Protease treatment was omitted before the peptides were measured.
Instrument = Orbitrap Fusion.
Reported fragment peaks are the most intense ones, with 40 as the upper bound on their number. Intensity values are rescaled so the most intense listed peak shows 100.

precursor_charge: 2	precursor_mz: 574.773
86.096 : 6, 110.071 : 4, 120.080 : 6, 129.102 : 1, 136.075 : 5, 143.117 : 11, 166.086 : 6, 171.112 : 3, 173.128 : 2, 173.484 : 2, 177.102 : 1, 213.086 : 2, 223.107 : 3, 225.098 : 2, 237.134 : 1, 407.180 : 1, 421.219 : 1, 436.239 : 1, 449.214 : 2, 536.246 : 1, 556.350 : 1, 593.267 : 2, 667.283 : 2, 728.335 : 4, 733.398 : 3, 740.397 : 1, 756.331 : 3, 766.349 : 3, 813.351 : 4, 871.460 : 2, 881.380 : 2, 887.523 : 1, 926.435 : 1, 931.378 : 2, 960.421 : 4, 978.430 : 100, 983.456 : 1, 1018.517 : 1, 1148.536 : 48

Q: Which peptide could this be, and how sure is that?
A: GLPDVHSGYGF
Probability correct: 0.99

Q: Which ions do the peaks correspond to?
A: y1 (166.086), y2 (223.107), y6 (667.283), y7 (766.349), y8 (881.380), y9 (978.430), b2 (171.112), b9 (926.435), b10 (983.456), y9-H2O (960.421), a2 (143.117), precursor (1148.536), int(PD) (213.086), int(HS) (225.098), int(VH) (237.134), int(PDVH) (449.214), int(PDVHS) (536.246), int(PDVHSG) (593.267), imm(L/I) (86.096), imm(H) (110.071), imm(F) (120.080), imm(Y) (136.075)

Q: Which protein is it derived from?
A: RNA-splicing ligase RtcB homolog (RTCB, Q9Y3I0), residues 84 to 94.